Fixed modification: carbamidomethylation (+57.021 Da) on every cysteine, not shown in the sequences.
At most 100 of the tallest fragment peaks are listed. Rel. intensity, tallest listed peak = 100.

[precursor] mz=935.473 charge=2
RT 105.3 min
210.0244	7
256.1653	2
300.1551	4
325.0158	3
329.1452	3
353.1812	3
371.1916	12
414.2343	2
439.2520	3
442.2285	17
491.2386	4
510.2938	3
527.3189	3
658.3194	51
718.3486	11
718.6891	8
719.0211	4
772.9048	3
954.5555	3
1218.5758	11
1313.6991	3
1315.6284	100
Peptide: AALDALPPATSELEGMQR 90%
Modified residues: none; Calculated monoisotopic mass: 1868.9302 Da; Intensity explained: 80%; Bonds covered: 6 of 17; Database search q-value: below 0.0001; Protein: Succinylglutamate desuccinylase/Aspartoacylase catalytic domain-containing protein (PA0891, G3XCZ4); Organism: Pseudomonas aeruginosa; Measured neutral mass: 1868.931 Da; Residues the ladder does not order: A1-L3, P8-E14, G15-R18
Fragment matches: 1315.6284 [y12], 658.3194 [y12++], 442.2285 [b5], 371.1916 [b4], 1218.5758 [y11], 300.1551 [internal ALD], 491.2386 [y4], 353.1812 [b4-H2O], 256.1653 [b3], 414.2343 [a5]

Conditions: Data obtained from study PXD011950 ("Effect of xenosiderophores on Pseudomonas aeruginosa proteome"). Organism: Pseudomonas aeruginosa PAO1. Cells lysed by sonication; protein precipitated with ammonium acetate in methanol, reduced, alkylated and digested with trypsin; nanoLC-MS/MS on an EASY-nLC 1000 with a Q Exactive Plus, label-free shotgun proteomics. Sample conditions: strain: PAO1; material: cell lysate; medium: iron-starvation medium. The proteins had been digested by trypsin.